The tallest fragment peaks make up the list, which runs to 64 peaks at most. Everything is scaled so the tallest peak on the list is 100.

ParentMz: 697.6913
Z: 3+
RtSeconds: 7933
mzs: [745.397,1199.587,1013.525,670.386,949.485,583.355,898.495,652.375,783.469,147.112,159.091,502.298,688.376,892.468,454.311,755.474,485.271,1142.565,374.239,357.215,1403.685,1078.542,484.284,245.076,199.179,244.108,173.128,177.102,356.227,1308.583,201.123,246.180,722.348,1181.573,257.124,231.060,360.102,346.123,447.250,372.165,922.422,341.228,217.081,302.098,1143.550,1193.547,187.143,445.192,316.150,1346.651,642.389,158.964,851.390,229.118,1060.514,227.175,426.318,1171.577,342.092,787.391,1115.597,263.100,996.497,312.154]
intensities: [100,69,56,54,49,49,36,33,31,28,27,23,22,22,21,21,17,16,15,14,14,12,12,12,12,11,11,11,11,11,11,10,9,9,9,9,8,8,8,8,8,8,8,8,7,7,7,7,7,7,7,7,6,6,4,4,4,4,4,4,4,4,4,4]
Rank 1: RLALESIDDEGFGWQQVK
Confidence: very strong, 99%
Modifications: none
Precursor error: +4.2 ppm
Intensity explained: 89%
Bonds covered: 15 of 17
Measured neutral mass: 2090.052 Da
Interpreted peaks:
745.397 → y6+
1199.587 → b11+
1013.525 → b9+
670.386 → b6+
949.485 → y8+
583.355 → b5+
898.495 → b8+
652.375 → b6-H2O+
783.469 → b7+
147.112 → y1+
159.091 → immonium W
502.298 → y4+
688.376 → y5+
892.468 → y7+
454.311 → b4+
755.474 → a7+
485.271 → y4-NH3+
1142.565 → b10+
374.239 → y3+
357.215 → y3-NH3+
1403.685 → b13+
484.284 → y4-H2O+
245.076 → int DE
244.108 → int GW
173.128 → int SI-CO
356.227 → y3-H2O+
1308.583 → y11+
201.123 → int SI
246.180 → y2+
1181.573 → b11-H2O+
257.124 → int QQ
231.060 → int DD
360.102 → int DDE
372.165 → int GWQ
341.228 → b3+
217.081 → int ES
302.098 → int DEG
1193.547 → y10+
445.192 → int ESID
316.150 → int SID
1346.651 → b12+
642.389 → a6+
229.118 → int ID
1060.514 → y9-H2O+
426.318 → a4+
342.092 → int DDE-H2O
996.497 → b9-NH3+

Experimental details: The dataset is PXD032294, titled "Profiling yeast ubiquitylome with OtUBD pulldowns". Species of origin: Saccharomyces cerevisiae. Digestion of the proteins employed trypsin. The peptides were measured on Q Exactive.